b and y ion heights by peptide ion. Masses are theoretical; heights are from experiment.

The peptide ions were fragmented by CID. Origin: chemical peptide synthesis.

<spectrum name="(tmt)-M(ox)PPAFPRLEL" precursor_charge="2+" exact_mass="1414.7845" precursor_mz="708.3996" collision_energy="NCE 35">
<mz>1039.594 642.852 377.206 520.300 789.417</mz>
<ab>100 44 33 11 11</ab>
<annotation>"y9" "b9²⁺" "b1" "y9²⁺" "b5"</annotation>
</spectrum>

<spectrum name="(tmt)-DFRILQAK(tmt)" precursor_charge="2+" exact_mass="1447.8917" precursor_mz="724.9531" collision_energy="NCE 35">
<mz>552.858 376.276 447.313 575.371 648.367 688.456 801.540 1104.709 345.197 1073.630</mz>
<ab>100 2 2 2 2 2 2 2 1 1</ab>
<annotation>"y7²⁺" "y1" "y2" "y3" "b3" "y4" "y5" "y7" "b1" "b7"</annotation>
</spectrum>

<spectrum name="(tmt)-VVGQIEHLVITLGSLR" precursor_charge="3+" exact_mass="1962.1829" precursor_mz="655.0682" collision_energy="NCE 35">
<mz>496.790 858.541 759.472 602.866 553.332 646.388 855.514 971.625 554.846 432.257 613.387 545.341 726.471 709.932 794.985 659.408 1108.684 375.235 380.240 619.367 992.573 485.328 486.316</mz>
<ab>100 65 53 52 43 29 27 20 17 16 12 10 10 6 5 3 3 2 2 2 2 1 1</ab>
<annotation>"b7²⁺" "y8" "y7" "b9²⁺" "b8²⁺" "y6" "b6" "y9" "y10²⁺" "y4" "b4" "y5" "b5" "b11²⁺" "b13²⁺" "b10²⁺" "y10" "y3" "y7²⁺" "y11²⁺" "b7" "b3" "y9²⁺"</annotation>
</spectrum>

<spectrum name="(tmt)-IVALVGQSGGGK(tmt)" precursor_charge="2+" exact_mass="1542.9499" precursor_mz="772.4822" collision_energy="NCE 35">
<mz>819.452 725.512 626.444 918.521 513.360 1102.642 1201.710 634.372 442.323 343.254 1031.605 547.340 910.592 997.624 762.431 782.534 490.319 433.297 1054.646 376.276 1111.667 1168.689 601.359</mz>
<ab>100 69 66 45 43 34 32 30 29 27 24 22 18 13 9 9 8 5 4 3 3 3 1</ab>
<annotation>"y7" "b5" "b4" "y8" "b3" "y10" "y11" "y5" "b2" "b1" "y9" "y4" "b7" "b8" "y6" "b6" "y3" "y2" "b9" "y1" "b10" "b11" "y11²⁺"</annotation>
</spectrum>

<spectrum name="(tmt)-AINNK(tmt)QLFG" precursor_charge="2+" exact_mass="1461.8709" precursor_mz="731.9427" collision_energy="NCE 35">
<mz>620.893 564.351 694.427 1049.594 500.321 301.207 1162.678 414.291 935.551 821.508 528.334 642.377 999.635 1127.694</mz>
<ab>100 87 72 17 15 11 11 8 7 6 5 5 3 2</ab>
<annotation>"b7²⁺" "b6²⁺" "b8²⁺" "y7" "b5²⁺" "b1" "y8" "b2" "y6" "y5" "b3" "b4" "b5" "b6"</annotation>
</spectrum>

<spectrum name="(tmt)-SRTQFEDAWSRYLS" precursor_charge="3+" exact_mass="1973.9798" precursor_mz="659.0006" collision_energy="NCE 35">
<mz>547.277 882.447 489.764 582.796 499.241 625.330 811.410 997.474 538.298 574.351 637.296 675.836 719.352 287.679 351.708 425.243 702.410 935.476 1126.516 1164.585 317.202 849.478 878.934 978.521 1093.548</mz>
<ab>100 32 13 12 11 11 7 7 6 5 4 4 4 2 2 2 2 2 2 2 1 1 1 1 1</ab>
<annotation>"b7²⁺" "y7" "b6²⁺" "b8²⁺" "y8²⁺" "y5" "y6" "y8" "y4" "b3" "y10²⁺" "b9²⁺" "b10²⁺" "b3²⁺" "b4²⁺" "b5²⁺" "b4" "b13²⁺" "y9" "b8" "b1" "b5" "b12²⁺" "b6" "b7"</annotation>
</spectrum>

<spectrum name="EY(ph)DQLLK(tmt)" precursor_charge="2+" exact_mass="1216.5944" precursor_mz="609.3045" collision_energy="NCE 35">
<mz>376.276 489.360 729.249 842.333 602.444 730.502 488.106 845.529 373.080 544.783 616.165</mz>
<ab>100 74 20 19 15 9 6 5 3 1 1</ab>
<annotation>"y1" "y2" "b5" "b6" "y3" "y4" "b3" "y5" "b2" "y6²⁺" "b4"</annotation>
</spectrum>

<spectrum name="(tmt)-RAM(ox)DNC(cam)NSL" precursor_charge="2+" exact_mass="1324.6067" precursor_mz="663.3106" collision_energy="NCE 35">
<mz>607.250 719.371 597.763 554.247</mz>
<ab>100 67 50 33</ab>
<annotation>"y5" "b4" "b8²⁺" "b7²⁺"</annotation>
</spectrum>

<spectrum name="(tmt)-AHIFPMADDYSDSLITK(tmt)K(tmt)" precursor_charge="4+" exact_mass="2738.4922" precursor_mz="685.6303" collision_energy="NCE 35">
<mz>698.419 907.501 1021.548 574.394 675.424 730.390 814.469 614.305 871.982 756.956 551.350 474.336 417.794 973.021 376.276 530.878 349.713 438.266 631.908 840.382 463.760 499.278 695.837 796.866 398.239 896.924 953.466 556.792 301.207 367.270 739.353 788.749 1003.990 605.336 733.534 834.581 276.179 504.973 450.618 768.085 997.549 543.315 581.657 795.471 926.512 947.665 1095.082 354.255 1112.576</mz>
<ab>100 99 66 42 42 42 41 39 39 38 31 30 23 23 22 20 17 17 17 13 12 12 12 12 9 9 9 8 7 7 7 7 6 5 5 5 4 4 3 3 3 2 2 2 2 2 2 1 1</ab>
<annotation>"b4" "y12²⁺" "y14²⁺" "y6²⁺" "y8²⁺" "y15³⁺" "y10²⁺" "b9²⁺" "y11²⁺" "y9²⁺" "b3" "y4²⁺" "y3²⁺" "y13²⁺" "y1" "y5²⁺" "b4²⁺" "b2" "y7²⁺" "b13²⁺" "b6²⁺" "b7²⁺" "b10²⁺" "b12²⁺" "b5²⁺" "b14²⁺" "b15²⁺" "b8²⁺" "b1" "y2²⁺" "b11²⁺" "b17³⁺" "b16²⁺" "y12³⁺" "y2" "y3" "b3²⁺" "y9³⁺" "y8³⁺" "y16³⁺" "b7" "y10³⁺" "y11³⁺" "b5" "b6" "y4" "y15²⁺" "y5³⁺" "b8"</annotation>
</spectrum>

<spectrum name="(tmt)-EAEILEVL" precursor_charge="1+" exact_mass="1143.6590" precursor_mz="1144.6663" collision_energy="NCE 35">
<mz>1013.572 914.503 785.461 672.377 559.292 430.250 359.213 786.461</mz>
<ab>100 93 31 27 23 4 3 1</ab>
<annotation>"b7" "b6" "b5" "b4" "b3" "b2" "b1" "y7"</annotation>
</spectrum>

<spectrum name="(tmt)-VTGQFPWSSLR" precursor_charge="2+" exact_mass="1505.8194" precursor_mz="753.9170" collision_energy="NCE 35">
<mz>1178.595 745.399 615.366 762.435 329.239 1077.548 892.468 430.286 1045.567 1332.715 1132.599 1020.526 1219.631 487.308 462.267 648.346 375.235 859.488 288.203</mz>
<ab>100 70 58 54 35 34 27 19 16 14 11 10 9 8 6 4 3 3 2</ab>
<annotation>"y10" "y6" "b4" "b5" "b1" "y9" "y7" "b2" "b7" "b10" "b8" "y8" "b9" "b3" "y4" "y5" "y3" "b6" "y2"</annotation>
</spectrum>

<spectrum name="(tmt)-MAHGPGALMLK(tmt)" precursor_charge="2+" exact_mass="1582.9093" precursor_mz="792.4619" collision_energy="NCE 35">
<mz>1015.617 958.596 569.307 432.248 626.328 620.400 1152.676 376.276 361.211 489.360 576.842 733.484 1208.648 1223.713 1095.564 964.524 851.440 861.543 780.402 804.521 612.360 362.194 482.765 426.223 479.801 390.705 508.312 548.286 723.381 431.275 604.828</mz>
<ab>100 69 58 47 42 40 35 31 28 22 22 22 21 17 15 14 13 13 11 8 5 4 4 3 3 2 2 2 2 1 1</ab>
<annotation>"y8" "y7" "b3" "b2" "b4" "y3" "y9" "y1" "b1" "y2" "y9²⁺" "y4" "b10" "y10" "b9" "b8" "b7" "y6" "b6" "y5" "y10²⁺" "b5²⁺" "b8²⁺" "b7²⁺" "y7²⁺" "b6²⁺" "y8²⁺" "b9²⁺" "b5" "y6²⁺" "b10²⁺"</annotation>
</spectrum>

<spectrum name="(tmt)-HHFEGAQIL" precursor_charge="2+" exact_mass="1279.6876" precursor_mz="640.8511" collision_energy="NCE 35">
<mz>518.762 575.304 454.732 504.288 908.458 780.399 651.356 367.229 390.703 419.214 1036.516 777.414 837.421 914.473</mz>
<ab>100 42 8 8 6 4 3 2 2 2 2 1 1 1</ab>
<annotation>"b7²⁺" "b8²⁺" "b6²⁺" "b2" "b6" "b4" "b3" "b1" "b4²⁺" "b5²⁺" "b7" "y7" "b5" "y8"</annotation>
</spectrum>